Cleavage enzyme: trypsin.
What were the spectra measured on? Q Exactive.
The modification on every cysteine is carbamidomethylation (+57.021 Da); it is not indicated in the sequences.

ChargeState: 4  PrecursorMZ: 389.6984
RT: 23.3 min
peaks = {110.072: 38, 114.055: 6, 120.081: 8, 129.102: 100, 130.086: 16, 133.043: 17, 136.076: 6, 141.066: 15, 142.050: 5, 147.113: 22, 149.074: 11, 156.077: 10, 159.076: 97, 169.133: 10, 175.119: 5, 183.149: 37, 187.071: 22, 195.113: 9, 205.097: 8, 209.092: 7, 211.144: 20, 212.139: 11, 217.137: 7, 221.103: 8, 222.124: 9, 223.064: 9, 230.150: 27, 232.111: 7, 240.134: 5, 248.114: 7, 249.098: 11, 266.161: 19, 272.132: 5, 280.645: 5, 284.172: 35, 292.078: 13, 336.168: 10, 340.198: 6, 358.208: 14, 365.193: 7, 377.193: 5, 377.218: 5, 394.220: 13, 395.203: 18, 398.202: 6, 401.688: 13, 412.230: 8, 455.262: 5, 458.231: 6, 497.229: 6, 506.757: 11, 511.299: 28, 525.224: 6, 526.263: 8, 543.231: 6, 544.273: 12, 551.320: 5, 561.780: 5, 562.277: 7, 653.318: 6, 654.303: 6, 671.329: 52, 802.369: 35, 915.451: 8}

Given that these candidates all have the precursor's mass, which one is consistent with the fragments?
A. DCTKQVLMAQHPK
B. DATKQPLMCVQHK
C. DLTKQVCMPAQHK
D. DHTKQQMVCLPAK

B, which is DATKQPLMCVQHK. b and y ions with a match: 1 for A, 13 for B, 3 for C and 1 for D.

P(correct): 99%
Fragment ions: 129.102 -> y1-H2O | 159.076 -> a2 | 671.329 -> y5 | 110.072 -> imm(H) | 183.149 -> PL-CO internal | 802.369 -> y6 | 284.172 -> y2 | 511.299 -> y4 | 230.150 -> TK internal | 187.071 -> b2 | 147.113 -> y1 | 211.144 -> PL internal | 266.161 -> y2-H2O | 395.203 -> y3-NH3 | 133.043 -> imm(C(cam)) | 130.086 -> y1-NH3 | 358.208 -> TKQ internal | 292.078 -> MC internal | 394.220 -> y3-H2O | 401.688 -> y6²⁺ | 544.273 -> b5 | 212.139 -> TK-H2O internal | 506.757 -> y8²⁺ | 336.168 -> y5²⁺ | 412.230 -> y3 | 915.451 -> y7 | 526.263 -> b5-H2O | 365.193 -> VQH internal | 562.277 -> y9-NH3²⁺ | 340.198 -> TKQ-H2O internal | 525.224 -> CVQH internal | 458.231 -> y7²⁺ | 654.303 -> y5-NH3 | 398.202 -> b4-H2O | 455.262 -> TKQP internal